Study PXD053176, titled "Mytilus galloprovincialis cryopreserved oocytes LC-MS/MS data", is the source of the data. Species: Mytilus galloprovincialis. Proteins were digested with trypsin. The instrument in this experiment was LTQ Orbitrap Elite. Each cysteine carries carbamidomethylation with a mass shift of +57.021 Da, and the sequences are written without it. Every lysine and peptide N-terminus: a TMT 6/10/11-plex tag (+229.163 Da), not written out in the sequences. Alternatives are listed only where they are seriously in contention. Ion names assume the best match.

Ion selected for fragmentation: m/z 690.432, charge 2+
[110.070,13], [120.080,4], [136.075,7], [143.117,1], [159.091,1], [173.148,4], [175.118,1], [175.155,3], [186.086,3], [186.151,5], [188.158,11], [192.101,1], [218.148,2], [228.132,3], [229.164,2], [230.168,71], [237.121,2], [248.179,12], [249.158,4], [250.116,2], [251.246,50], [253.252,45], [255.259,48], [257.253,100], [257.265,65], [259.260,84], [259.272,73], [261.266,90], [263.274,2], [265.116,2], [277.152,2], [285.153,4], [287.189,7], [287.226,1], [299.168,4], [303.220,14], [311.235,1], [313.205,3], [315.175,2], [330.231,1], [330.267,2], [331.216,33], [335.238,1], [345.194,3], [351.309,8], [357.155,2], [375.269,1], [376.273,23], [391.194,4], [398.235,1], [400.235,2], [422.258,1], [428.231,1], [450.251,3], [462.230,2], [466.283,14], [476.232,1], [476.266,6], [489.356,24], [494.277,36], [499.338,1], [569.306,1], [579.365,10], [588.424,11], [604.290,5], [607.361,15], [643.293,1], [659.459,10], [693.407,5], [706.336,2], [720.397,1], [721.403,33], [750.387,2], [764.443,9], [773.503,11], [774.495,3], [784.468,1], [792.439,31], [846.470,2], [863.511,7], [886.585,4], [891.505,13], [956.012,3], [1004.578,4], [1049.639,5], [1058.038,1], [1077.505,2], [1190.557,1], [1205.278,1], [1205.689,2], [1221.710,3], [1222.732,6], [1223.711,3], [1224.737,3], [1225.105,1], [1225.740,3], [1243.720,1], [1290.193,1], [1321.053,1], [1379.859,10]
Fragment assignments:
376.273  y1
489.356  y2
588.424  y3
659.459  y4
330.231  y4^2+
773.503  y5
886.585  y6
1049.639  y7
331.216  b1
494.277  b2
607.361  b3
721.403  b4
792.439  b5
891.505  b6
476.266  b2-18
303.220  a1
466.283  a2
579.365  a3
693.407  a4
764.443  a5
863.511  a6
1379.859  prec
285.153  NAV internal
299.168  INA internal
391.194  YIN internal
398.235  INAV internal
462.230  YINA internal
136.075  Imm-Y
230.168  intact tag
Candidates, best first:
- TYINAVLK	almost certain
Theoretical neutral mass: 1378.8590 Da; Share of listed intensity explained: 36%; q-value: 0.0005; Protein match: Disintegrin and metalloproteinase domain-containing protein 17 (MGAL_10B043322, A0A8B6CTT1); Location: 19-26; Protein's organism: Mytilus galloprovincialis